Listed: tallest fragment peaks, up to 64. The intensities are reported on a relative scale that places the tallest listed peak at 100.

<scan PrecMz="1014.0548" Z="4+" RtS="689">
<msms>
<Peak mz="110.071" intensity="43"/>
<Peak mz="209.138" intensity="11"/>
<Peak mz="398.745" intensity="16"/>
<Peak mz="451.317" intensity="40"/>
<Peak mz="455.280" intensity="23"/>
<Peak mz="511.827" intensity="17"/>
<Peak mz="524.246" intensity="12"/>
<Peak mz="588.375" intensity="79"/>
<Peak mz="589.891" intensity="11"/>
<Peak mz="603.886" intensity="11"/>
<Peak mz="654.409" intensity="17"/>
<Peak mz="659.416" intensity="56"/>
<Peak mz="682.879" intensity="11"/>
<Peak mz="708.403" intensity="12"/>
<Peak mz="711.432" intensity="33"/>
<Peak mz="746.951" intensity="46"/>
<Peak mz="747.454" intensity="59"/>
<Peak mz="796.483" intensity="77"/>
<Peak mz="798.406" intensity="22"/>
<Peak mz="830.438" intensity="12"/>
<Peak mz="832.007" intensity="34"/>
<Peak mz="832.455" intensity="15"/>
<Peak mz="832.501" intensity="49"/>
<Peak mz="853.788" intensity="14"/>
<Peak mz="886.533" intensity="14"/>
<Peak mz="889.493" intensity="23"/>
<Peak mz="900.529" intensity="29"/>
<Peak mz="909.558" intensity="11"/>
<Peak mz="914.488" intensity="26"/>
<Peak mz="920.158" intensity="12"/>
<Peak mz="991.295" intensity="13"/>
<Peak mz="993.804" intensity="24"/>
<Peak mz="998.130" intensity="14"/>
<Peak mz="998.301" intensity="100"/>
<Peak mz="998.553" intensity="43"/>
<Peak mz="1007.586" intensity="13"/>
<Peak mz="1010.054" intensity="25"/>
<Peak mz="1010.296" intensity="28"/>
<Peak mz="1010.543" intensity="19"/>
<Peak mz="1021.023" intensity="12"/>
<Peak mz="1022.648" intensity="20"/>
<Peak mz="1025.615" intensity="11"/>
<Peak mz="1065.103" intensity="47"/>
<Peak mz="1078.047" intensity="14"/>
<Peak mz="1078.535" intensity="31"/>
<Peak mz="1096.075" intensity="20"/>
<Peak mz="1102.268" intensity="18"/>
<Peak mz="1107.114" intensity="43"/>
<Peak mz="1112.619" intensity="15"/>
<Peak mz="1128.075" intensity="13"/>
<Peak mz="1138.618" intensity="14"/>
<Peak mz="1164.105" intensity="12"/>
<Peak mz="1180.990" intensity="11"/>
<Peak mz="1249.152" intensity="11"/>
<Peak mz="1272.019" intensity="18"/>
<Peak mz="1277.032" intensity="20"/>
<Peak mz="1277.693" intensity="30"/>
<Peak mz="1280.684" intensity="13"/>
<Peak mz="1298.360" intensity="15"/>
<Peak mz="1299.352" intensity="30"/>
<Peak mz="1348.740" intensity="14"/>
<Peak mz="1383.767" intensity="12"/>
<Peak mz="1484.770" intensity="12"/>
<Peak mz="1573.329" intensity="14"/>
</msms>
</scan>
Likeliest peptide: [TMTpro]-K[TMTpro]VADALTNAVAHVDDM[Oxidation]PNALSALSDLHAHK[TMTpro] (confidence 0.99)
Modified residues: a TMTpro tag on the N-terminus, a TMTpro tag on K1, oxidation on M16 and a TMTpro tag on K30
Precursor error: -0.8 ppm
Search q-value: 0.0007
Measured neutral mass: 4052.190 Da
Stretches of unproven order: K1-D4, A5-L6, V10-A11, P17-S21, A22-S24
Interpreted peaks:
Imm-H 110.071
y4++ 398.745
y1+ 451.317
y5++ 455.280
b4++ 511.827
y2+ 588.375
b6++ 603.886
b7++ 654.409
y3+ 659.416
y10-H2O++ 682.879
b8++ 711.432
b9++ 746.951
b9++ 13C 747.454
y4+ 796.483
b11++ 832.007
y13-NH3++ 832.455
b11++ 13C 832.501
y14++ 889.493
b12++ 900.529
y5+ 909.558
b21+++ 920.158
b14++ 1007.586
b24+++ 1010.543
b4+ 1022.648
b15++ 1065.103
y17++ 1078.047
b16++ 1138.618

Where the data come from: The specimen is from Homo sapiens. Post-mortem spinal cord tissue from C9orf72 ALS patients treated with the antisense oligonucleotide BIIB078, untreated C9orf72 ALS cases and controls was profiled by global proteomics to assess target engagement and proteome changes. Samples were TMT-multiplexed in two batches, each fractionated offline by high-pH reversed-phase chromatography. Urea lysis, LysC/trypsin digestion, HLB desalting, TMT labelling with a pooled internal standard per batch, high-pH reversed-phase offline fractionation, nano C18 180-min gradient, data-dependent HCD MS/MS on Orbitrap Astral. The digesting enzyme was trypsin. Acquired on Orbitrap Astral with HCD.